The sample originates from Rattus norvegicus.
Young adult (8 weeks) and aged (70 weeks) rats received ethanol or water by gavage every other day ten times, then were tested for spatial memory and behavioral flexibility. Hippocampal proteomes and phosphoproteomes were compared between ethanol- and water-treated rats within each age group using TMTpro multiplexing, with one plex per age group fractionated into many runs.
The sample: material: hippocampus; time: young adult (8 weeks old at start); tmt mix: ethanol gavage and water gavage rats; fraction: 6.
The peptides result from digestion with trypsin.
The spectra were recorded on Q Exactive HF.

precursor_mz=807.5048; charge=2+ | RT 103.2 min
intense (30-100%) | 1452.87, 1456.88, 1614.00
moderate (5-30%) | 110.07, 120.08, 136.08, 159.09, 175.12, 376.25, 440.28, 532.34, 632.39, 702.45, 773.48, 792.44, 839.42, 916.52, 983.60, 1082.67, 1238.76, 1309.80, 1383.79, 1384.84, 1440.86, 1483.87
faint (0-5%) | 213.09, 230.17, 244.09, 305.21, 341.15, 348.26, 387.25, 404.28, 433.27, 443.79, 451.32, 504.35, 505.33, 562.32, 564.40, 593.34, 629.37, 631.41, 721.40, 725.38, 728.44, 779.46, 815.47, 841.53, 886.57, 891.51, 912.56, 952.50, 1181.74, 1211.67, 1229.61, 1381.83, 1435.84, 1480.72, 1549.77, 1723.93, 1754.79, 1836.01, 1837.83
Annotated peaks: y1 175.12, tag ion 305.21, a1 348.26, b1 376.25, b2 433.27, a3 504.35, b3 532.34, b4 631.41, b5 702.45, y6 728.44, b6 773.48, y7 841.53, b7 886.57, y8 912.56, y9 983.60, y10 1082.67, y11 1181.74, y12 1238.76, precursor 1614.00
Suggested sequence: [TMTpro]-AGVVAALLNVNLR (almost certain, 99%)
Modified residues: a TMTpro tag on the N-terminus
Mass error: +0.1 ppm
Intensity explained: 36%
Backbone bonds with an ion: 8 of 12
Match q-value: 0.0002
Protein match: Long-chain fatty acid transport protein 1 (Slc27a1, P97849)
Taxon: Rattus norvegicus